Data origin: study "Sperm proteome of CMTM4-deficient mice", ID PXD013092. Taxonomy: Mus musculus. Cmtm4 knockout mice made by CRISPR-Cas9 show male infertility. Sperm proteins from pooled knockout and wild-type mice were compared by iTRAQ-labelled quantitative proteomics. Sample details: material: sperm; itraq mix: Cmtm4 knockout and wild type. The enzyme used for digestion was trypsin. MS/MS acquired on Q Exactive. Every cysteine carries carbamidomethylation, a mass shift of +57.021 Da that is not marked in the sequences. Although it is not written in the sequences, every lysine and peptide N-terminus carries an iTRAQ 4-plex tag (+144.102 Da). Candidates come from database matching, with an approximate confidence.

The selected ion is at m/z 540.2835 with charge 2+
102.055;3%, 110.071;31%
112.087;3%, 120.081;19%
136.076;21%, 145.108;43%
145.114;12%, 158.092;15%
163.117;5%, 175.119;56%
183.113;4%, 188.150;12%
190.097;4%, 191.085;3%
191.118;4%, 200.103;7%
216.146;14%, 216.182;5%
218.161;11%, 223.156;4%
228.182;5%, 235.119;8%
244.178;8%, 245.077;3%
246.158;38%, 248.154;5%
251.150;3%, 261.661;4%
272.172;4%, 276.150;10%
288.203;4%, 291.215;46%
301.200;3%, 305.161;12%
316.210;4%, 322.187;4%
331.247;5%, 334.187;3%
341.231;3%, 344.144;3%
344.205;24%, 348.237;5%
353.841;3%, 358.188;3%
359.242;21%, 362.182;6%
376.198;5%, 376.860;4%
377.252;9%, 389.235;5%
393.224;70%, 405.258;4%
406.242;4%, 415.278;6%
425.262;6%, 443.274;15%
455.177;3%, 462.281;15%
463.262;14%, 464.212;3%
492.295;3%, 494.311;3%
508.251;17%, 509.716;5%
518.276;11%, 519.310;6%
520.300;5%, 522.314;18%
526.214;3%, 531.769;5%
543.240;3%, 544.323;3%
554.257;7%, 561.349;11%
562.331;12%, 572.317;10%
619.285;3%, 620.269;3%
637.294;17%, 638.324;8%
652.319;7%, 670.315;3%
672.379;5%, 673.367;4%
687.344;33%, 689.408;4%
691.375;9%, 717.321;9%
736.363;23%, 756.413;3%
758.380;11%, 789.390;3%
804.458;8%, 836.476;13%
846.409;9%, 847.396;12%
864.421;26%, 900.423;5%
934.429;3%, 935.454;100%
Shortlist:
1) AQVEDAFR | 99%
Mods: only the fixed ones
Molecular formula: C44[13C]3H74N13[15N]O15
Explained intensity: 44%
Bond coverage: 7 of 7
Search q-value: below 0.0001
Species: Mus musculus
Order taken from the database: none
Peak assignments: 175.119 y1 | 322.187 y2 | 393.224 y3 | 508.251 y4 | 637.294 y5 | 736.363 y6 | 864.421 y7 | 216.146 b1 | 344.205 b2 | 443.274 b3 | 572.317 b4 | 687.344 b5 | 758.380 b6 | 158.092 y1-NH3 | 305.161 y2-NH3 | 376.198 y3-NH3 | 619.285 y5-H2O | 620.269 y5-NH3 | 846.409 y7-H2O | 847.396 y7-NH3 | 425.262 b3-H2O | 670.315 b5-NH3 | 188.150 a1 | 316.210 a2 | 415.278 a3 | 544.323 a4 | 531.769 p-NH3++ | 344.144 internal VED | 102.055 E immonium | 112.087 R-NH3 immonium | 120.081 F immonium | 145.108 intact tag